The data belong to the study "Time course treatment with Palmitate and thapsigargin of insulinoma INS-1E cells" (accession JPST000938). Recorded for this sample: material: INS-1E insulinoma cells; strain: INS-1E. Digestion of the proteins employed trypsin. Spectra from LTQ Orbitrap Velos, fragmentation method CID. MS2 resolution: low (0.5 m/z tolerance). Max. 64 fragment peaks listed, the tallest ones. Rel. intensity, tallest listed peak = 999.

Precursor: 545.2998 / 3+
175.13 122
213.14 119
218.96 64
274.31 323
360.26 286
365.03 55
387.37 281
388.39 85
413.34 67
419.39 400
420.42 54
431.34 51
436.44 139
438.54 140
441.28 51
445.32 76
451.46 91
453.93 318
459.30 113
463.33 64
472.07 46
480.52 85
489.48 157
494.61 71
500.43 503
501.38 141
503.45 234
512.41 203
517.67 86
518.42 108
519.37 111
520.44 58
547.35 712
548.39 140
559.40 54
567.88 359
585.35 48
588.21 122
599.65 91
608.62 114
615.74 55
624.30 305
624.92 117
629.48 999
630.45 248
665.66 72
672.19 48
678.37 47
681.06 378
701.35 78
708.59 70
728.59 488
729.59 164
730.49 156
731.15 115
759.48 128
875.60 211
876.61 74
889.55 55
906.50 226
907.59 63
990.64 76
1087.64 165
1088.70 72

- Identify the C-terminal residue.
  Arginine, symbol R.

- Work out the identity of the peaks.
  175.13 y1 +R; 274.31 y2 +V; 387.37 y3 +L; 500.43 y4 +L; 629.48 y5 +E; 728.59 y6 +V; 365.03 y6 2+; 875.60 y7 +M(ox); 438.54 y7 2+; 990.64 y8 +D; 1087.64 y9 +P; 608.62 y10 2+ +Q; 419.39 b1 +(itraq8)-N; 547.35 b2 +Q; 759.48 b4 +PD; 906.50 b5 +M(ox); 453.93 b5 2+; 503.45 b6 2+ +V; 567.88 b7 2+ +E; 624.30 b8 2+ +L; 681.06 b9 2+ +L; 889.55 b5-NH3; 519.37 a2; 388.39 y3 13C; 420.42 b1 13C; 501.38 y4 13C; 548.39 b2 13C; 630.45 y5 13C; 729.59 y6 13C; 876.61 y7 13C; 907.59 b5 13C; 1088.70 y9 13C

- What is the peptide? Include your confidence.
  (itraq8)-NQPDM(ox)VELLVR
Conf.: near certain

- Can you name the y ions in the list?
  y1, y2, y3, y4, y5, y6, y7, y8, y9 and y10.

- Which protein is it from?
  RCG45481, isoform CRA_a (Asb6, A6JU06, Rattus norvegicus), residues 112 to 122.

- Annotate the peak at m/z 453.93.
  Ion: b5 2+. m/z: 453.93. Corresponds to the first 5 residues (NQPDM), charge 2+.